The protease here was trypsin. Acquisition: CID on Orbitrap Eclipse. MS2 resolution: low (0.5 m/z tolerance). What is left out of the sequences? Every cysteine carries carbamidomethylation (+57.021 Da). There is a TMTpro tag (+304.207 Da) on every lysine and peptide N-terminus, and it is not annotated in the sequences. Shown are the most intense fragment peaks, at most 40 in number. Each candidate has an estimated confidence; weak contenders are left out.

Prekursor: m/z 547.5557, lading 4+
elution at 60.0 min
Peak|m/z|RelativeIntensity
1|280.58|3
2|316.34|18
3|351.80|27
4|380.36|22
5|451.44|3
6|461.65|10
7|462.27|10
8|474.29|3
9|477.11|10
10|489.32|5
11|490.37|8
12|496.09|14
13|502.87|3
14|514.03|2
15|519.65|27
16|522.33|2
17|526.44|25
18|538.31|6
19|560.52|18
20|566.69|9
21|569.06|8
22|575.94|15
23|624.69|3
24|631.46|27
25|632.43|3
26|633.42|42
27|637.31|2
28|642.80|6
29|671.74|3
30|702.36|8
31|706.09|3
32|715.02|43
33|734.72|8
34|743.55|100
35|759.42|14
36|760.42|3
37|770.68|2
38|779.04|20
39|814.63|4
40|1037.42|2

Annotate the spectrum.
- b4 2+, 316.34
- b5 2+, 351.80
- b6 2+, 380.36
- b7 2+ or y5 2+, 461.65
- y9 3+, 477.11
- b2, 489.32
- y4, 490.37
- y10 3+, 496.09
- b8 2+ or y11 3+, 519.65
- y6 2+, 526.44
- b3, 560.52
- b9 2+, 569.06
- y7 2+, 575.94
- b4, 631.46
- b4 isotope, 632.43
- y8 2+ or b10 2+, 633.42
- b5, 702.36
- y9 2+, 715.02
- y10 2+, 743.55
- b6, 759.42
- b6 isotope, 760.42
- y11 2+, 779.04
- y12 2+, 814.63
- b8, 1037.42

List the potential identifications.
#1 ALAAAGYDVEKNNSR, 0.99

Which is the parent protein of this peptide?
Histone H1.2 (H1-2, P15864), residues 65 to 79 (other genes whose proteins hold it: 4).

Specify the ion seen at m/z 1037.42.
mz=1037.42; ion=b8; description=the first 8 residues (ALAAAGYD), charge 1+

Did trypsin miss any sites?
1, on the C-terminal side of K11.

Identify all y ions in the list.
y4, y6, y7, y9, y10, y11 and y12.